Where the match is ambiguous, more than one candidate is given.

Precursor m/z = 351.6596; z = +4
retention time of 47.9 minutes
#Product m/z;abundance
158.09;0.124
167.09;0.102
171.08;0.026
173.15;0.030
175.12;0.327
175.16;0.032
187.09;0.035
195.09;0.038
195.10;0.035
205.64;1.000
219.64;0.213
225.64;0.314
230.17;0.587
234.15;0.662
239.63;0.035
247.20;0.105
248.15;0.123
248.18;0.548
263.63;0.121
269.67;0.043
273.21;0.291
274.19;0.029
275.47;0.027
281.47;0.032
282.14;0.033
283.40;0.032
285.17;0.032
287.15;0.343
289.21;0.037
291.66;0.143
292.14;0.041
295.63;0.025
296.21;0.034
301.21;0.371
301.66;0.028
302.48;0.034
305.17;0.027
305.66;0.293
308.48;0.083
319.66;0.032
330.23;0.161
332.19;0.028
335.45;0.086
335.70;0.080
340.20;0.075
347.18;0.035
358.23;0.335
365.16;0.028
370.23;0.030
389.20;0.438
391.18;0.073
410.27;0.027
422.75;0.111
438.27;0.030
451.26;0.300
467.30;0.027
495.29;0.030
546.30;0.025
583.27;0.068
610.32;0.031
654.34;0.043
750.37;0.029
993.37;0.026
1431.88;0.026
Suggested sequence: (tmt)-QHDM(ox)GHM(ox)MR
ID confidence: low
Runners-up: (tmt)-QHDM(ox)GHMM(ox)R, very low
Localization is not certain.
Species: Homo sapiens
Observed mass: 1402.609 Da
Labelled peaks (best match): y1 175.12, y4^2+ 295.63, b1 358.23, b2 495.29, b2^2+ 248.15, b3 610.32, b3^2+ 305.66, y1-NH3 158.09, y3-CH4SO 389.20, y4-CH4SO^2+ 263.63, y5-CH4SO 583.27, b2-NH3^2+ 239.63, b5-CH4SO 750.37, a1 330.23, a2 467.30, whole tag 230.17

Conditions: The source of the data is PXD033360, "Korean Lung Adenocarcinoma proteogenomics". The specimen is from Homo sapiens. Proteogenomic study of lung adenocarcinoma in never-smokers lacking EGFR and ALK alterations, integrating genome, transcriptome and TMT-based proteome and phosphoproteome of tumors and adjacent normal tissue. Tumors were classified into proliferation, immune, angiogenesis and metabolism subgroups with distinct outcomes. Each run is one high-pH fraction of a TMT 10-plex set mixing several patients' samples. The sample: material: lung tissue; clinical group: never-smoker lung adenocarcinoma without EGFR or ALK alteration; extract: tryptic peptides, high-pH reversed-phase fraction, global proteome; fraction: 11. Digested with trypsin. Spectra were acquired by HCD fragmentation; the instrument was Q Exactive.